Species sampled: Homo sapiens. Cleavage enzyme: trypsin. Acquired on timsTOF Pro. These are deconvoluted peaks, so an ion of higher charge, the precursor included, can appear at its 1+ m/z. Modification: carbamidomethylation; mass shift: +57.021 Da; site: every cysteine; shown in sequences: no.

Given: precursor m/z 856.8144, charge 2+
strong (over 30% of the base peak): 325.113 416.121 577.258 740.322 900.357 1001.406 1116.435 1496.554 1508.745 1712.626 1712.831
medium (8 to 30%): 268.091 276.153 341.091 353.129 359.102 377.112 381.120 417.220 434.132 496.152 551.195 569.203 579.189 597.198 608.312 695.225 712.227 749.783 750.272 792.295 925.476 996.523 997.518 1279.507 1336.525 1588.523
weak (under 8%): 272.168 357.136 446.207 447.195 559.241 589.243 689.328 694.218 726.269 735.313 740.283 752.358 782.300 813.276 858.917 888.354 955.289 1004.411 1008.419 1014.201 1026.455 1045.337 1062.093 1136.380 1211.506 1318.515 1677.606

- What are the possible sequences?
  - ESCGYDTCYDWEK [high]

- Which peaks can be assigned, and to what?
  y2 276.153, b3-H2O 359.102, b3 377.112, b4-H2O 416.121, b4 434.132, CGYD internal 496.152, y4-H2O 559.241, a5 569.203, y4 577.258, b5-H2O 579.189, b5 597.198, b6-H2O 694.218, b6 712.227, y5 740.322, y12^2 792.295, b7 813.276, y6 900.357, b8-H2O 955.289, y7 1001.406, y8 1116.435, b9 1136.380, y9 1279.507, y10-H2O 1318.515, y10 1336.525, y11 1496.554, p 1712.626

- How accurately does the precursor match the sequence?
  Theory gives m/z 856.8138; the error is then +0.7 ppm.

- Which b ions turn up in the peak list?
  b3, b4, b5, b6, b7 and b9.

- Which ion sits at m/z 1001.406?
  The ion y7 gives the peak at m/z 1001.406; it corresponds to the last 7 residues (TCYDWEK), charge 1+.